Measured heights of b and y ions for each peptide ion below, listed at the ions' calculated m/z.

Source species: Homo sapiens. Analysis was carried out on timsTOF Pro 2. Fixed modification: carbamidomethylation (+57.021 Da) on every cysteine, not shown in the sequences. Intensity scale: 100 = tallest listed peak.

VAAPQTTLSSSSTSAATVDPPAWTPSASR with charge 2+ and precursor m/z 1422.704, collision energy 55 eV
467.261 34 b5
517.273 100 y5
618.321 31 y6
972.490 34 y9
1069.542 28 y10
1184.569 31 y11
1283.638 27 y12
1384.686 6 y13

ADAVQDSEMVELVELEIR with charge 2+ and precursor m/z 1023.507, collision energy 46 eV
258.108 63 b3
288.203 100 y2
357.177 46 b4
417.246 23 y3
485.235 44 b5
530.330 53 y4
600.262 25 b6
659.372 64 y5
687.294 27 b7
758.441 34 y6
816.337 26 b8
871.525 73 y7
947.378 44 b9
1000.567 82 y8
1046.446 27 b10
1099.636 47 y9
1175.489 19 b11
1230.676 32 y10
1288.573 44 b12
1387.641 24 b13
1561.778 25 y13
1689.836 4 y14

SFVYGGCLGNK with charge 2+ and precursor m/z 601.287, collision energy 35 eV
235.108 25 b2
318.177 22 y3
334.176 18 b3
431.261 26 y4
497.239 18 b4
554.261 18 b5
591.292 16 y5
648.313 18 y6
705.335 15 y7
868.398 100 y8
967.467 13 y9

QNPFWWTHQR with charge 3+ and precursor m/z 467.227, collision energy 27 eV
303.178 19 y2
364.185 52 y5++
440.236 45 y3
457.225 70 y6++
487.230 16 b4
530.759 89 y7++
541.284 100 y4
579.286 79 y8++
727.363 79 y5
913.443 61 y6
1060.511 51 y7

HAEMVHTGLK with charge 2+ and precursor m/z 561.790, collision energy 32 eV
209.103 57 b2
418.266 50 y4
555.325 56 y5
568.255 100 b5
654.393 80 y6
705.314 33 b6
785.434 72 y7
863.383 56 b8
914.476 55 y8
976.467 49 b9
985.514 44 y9

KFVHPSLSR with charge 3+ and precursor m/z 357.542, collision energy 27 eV
262.151 40 y2
280.164 65 y5++
348.693 100 y6++
348.695 41 b6++
375.235 50 y3
375.239 40 b3
462.267 89 y4
512.298 36 b4
559.320 92 y5
696.379 92 y6
696.383 36 b6
795.447 17 y7

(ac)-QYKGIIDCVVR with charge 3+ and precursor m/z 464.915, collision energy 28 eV
267.147 11 y4++
274.187 12 y2
324.660 9 y5++
373.256 20 y3
519.256 3 b4
533.286 29 y4
648.313 100 y5
761.397 10 y6
860.451 6 b7
874.482 3 y7
931.503 4 y8

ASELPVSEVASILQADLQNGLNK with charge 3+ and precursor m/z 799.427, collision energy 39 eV
288.119 42 b3
401.203 61 b4
431.261 86 y4
498.256 42 b5
545.304 67 y5
550.788 58 y10++
673.363 100 y6
684.356 75 b7
786.447 47 y7
813.399 55 b8
901.474 65 y8
912.467 44 b9
972.511 48 y9
983.504 31 b10
998.539 53 y19++
1070.536 15 b11
1100.569 73 y10
1213.654 29 y11
1413.770 39 y13

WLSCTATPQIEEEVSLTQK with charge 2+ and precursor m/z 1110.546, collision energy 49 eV
376.219 90 y3
489.303 62 y4
648.281 100 b5
719.318 17 b6
804.446 46 y7
820.366 27 b7
933.489 35 y8
1045.477 37 b9
1062.531 71 y9
1158.561 34 b10
1175.615 48 y10
1303.674 55 y11
1400.727 59 y12
1416.646 29 b12
1501.774 46 y13
1572.812 26 y14
1644.757 43 b14